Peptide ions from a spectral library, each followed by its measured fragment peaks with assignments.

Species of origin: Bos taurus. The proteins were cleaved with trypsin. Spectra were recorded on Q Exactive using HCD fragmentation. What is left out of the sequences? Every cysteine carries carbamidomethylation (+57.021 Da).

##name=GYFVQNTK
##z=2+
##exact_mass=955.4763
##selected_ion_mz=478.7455
140.070=16.04
143.118=33.62
147.113=62.60 = y1
171.149=29.61
175.119=14.95
185.092=20.02
187.144=19.96
193.097=77.64 = a2
196.145=25.93
197.129=36.69
201.123=14.25
213.033=57.42
213.086=16.80
215.140=17.85
216.529=11.72
216.555=29.03
218.150=18.27
219.149=13.96
221.094=12.29 = b2
224.139=12.03
240.134=11.44
243.134=12.42
249.159=100.00
257.161=11.43
258.144=22.17
270.109=15.30
277.155=44.51
310.176=36.11
345.213=35.35
406.197=16.25
415.225=23.38
421.205=15.49
422.237=13.64
439.222=12.72
462.232=13.82
464.208=13.23
470.211=45.92
470.546=12.32
472.253=11.18 = y4-H2O
473.233=16.42 = y4-NH3
490.262=22.29 = y4
507.245=22.73
559.297=21.88
559.788=16.75
560.286=32.01
561.257=15.92
573.326=40.75
589.333=33.47 = y5
602.276=12.65
603.340=13.06
617.297=22.30
617.799=63.67
630.342=19.70
645.284=11.55
646.290=28.39
656.290=40.75
667.334=29.05
704.813=16.86
716.414=11.16
732.345=11.91
736.403=41.75 = y6
743.428=23.58
767.390=15.36
869.376=11.19
$$$$
Est. probability: 0.99

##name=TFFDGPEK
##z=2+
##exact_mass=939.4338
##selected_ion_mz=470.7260
147.113=12.07 = y1
155.082=10.31
157.134=48.07
173.092=16.94
175.119=26.90
183.113=19.27
185.129=10.44
187.108=52.73
192.102=11.30
201.088=9.86
201.123=16.38
203.103=12.47
211.107=9.44
216.056=9.33
221.129=95.21 = a2
230.082=8.75
231.096=9.30
247.108=21.52
248.115=8.40
249.098=12.43
249.124=18.33 = b2
258.145=8.31 = y2-H2O
265.118=17.52
276.167=21.11
293.113=10.89
299.700=16.93
316.115=9.51
351.207=8.75
370.197=68.41
388.255=10.84
397.165=17.98
402.256=11.08
413.227=9.36
423.188=8.95
425.713=20.01
430.230=36.18 = y4
459.735=13.01
466.250=20.35
466.753=26.49
507.213=15.21
508.197=21.73
514.275=12.52
522.267=8.50
524.258=17.35
525.224=16.36
527.356=24.91
530.772=13.13
531.276=25.27
545.255=14.56 = y5
597.792=70.41
598.394=25.73
612.305=28.49
612.806=100.00
620.298=10.49
621.280=14.53
638.309=27.05
642.333=31.57
669.346=9.18
692.326=69.53 = y6
713.425=11.08
739.386=92.77
741.450=18.47
751.392=11.29
868.430=9.59
$$$$
Est. probability: 0.99